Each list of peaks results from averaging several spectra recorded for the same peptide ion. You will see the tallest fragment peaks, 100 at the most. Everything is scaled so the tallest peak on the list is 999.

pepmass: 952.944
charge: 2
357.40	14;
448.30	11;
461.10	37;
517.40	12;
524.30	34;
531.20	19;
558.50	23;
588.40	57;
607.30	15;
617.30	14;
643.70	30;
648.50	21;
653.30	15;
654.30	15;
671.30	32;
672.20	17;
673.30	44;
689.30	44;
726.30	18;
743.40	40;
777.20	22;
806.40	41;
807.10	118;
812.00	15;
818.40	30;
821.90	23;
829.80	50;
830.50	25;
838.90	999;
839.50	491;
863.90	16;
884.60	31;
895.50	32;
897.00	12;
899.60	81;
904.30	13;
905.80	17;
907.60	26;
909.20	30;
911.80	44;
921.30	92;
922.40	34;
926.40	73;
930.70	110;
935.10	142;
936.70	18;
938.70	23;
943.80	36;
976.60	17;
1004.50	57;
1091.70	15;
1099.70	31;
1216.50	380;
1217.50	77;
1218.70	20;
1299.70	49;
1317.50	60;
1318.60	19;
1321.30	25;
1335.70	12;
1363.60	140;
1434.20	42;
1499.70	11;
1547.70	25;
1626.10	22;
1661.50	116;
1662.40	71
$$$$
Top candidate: DLPSEM[Oxidation]PDGM[Oxidation]VIAC[Carbamidomethyl]IPK
Conf.: 99%
Runners-up: none in contention
PTMs: oxidation on M6, oxidation on M10 and carbamidomethylation on C14
Formula: C80H133N19O28S3
Calculated monoisotopic mass: 1903.8730 Da
Intensity explained: 50%
Backbone bonds with an ion: 7 of 16
From protein: Porphobilinogen deaminase (hem3, Q09899)
Location: 88-104
Species: Schizosaccharomyces pombe
Residues the ladder does not order: P3-E5, P7-D8, G9-I12, A13-I15, P16-K17
Matched peaks: y15++ at 838.90 | y11 at 1216.50 | y12 at 1363.60 | b15 at 1661.50 | y11 isotope at 1217.50 | b15 isotope at 1662.40 | b12 at 1317.50 | y9 at 1004.50 | y5 at 588.40 | b12-H2O at 1299.70 | b6 at 689.30 | b5-H2O at 524.30 | b6-H2O at 671.30 | y16++ at 895.50 | b12 isotope at 1318.60 | b6-H2O isotope at 672.20

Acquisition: The sample was obtained from Schizosaccharomyces pombe. Fragmentation: CID. Fragments were measured at unit resolution, so match them within 0.5 m/z.